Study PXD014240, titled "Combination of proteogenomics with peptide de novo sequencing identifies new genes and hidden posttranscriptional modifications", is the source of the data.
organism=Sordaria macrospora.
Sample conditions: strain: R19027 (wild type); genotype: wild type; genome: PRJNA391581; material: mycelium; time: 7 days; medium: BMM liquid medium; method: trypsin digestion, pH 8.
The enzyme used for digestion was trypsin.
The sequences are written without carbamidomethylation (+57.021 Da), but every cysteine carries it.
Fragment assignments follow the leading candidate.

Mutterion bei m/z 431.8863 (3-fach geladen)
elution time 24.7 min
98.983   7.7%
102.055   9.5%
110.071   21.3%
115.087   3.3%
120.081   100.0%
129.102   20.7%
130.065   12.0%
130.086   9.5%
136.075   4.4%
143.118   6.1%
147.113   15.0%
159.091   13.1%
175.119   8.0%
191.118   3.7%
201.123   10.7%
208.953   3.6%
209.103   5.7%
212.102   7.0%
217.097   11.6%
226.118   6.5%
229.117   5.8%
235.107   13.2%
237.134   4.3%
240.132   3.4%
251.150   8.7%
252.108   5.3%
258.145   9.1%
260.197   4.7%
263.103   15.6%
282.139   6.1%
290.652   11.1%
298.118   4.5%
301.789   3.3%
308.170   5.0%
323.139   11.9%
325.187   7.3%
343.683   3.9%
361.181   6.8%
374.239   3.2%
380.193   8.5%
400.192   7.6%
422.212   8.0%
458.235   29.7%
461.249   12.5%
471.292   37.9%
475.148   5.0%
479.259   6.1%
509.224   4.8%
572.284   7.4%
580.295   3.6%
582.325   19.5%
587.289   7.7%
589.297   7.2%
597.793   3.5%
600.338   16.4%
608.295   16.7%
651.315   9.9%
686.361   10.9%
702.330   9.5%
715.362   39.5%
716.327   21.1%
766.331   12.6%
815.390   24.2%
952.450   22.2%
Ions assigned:
102.06 Imm-E
110.07 Imm-H
175.12 y1
201.12 a2
229.12 b2
240.13 b4++
361.18 y3
380.19 internal ELH
458.24 y4
461.25 b4-H2O
479.26 b4
587.29 y5
597.79 y10++
716.33 y6
815.39 y7
952.45 y8
Peptide: VELHVEEPGER
How sure: 0.99
PTMs: none | Elemental formula: C55H88N16O20 | Calculated mass: 1292.6361 Da | Mass error: +0.8 ppm | Matched intensity: 26% | Backbone bonds with an ion: 9 of 10 | Residues the ladder does not order: G9-E10
Probable co-eluting peptide: VAHNWPQWQK/3 at m/z 431.89, with y1 147.11, b3 308.17, b4 422.21, b5 608.30, y5 686.36